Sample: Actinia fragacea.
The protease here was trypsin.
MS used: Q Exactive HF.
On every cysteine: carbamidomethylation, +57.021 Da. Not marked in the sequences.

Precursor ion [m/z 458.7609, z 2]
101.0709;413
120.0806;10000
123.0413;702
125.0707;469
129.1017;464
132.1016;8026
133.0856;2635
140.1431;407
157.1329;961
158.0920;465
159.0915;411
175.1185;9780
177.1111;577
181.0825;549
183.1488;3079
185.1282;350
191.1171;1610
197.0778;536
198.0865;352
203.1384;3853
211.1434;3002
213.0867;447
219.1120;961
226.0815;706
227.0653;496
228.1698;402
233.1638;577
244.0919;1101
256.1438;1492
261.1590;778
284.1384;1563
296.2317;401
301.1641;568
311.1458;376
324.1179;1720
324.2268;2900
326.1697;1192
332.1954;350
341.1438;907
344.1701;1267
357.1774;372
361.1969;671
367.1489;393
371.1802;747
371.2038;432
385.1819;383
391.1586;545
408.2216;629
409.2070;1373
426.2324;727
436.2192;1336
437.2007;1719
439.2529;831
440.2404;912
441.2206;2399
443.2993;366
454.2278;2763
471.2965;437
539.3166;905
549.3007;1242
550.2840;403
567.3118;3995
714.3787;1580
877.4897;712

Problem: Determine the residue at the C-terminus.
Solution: Leucine or isoleucine, symbol L/I.

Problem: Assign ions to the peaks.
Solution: 132.1016: y1 | 203.1384: y2 | 244.0919: b2 | 341.1438: b3 | 454.2278: b4 | 567.3118: b5 | 714.3787: b6 | 185.1282: y2-18 | 332.1954: y3-18 | 226.0815: b2-18 | 227.0653: b2-17 | 324.1179: b3-17 | 436.2192: b4-18 | 437.2007: b4-17 | 549.3007: b5-18 | 550.2840: b5-17 | 101.0709: a1 | 426.2324: a4 | 539.3166: a5 | 183.1488: PI-28 internal | 191.1171: FA-28 internal | 211.1434: PI internal | 213.0867: DP internal | 219.1120: FA internal | 233.1638: IF-28 internal | 261.1590: IF internal | 324.2268: PII internal | 326.1697: DPI internal | 439.2529: DPII internal | 471.2965: PIIF internal | 120.0806: Imm-F

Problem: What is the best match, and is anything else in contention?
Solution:
* QDPIIFAL	99%

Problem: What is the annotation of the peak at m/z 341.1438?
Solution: It is b3 at m/z 341.1438: the first 3 residues (QDP), charge 1+.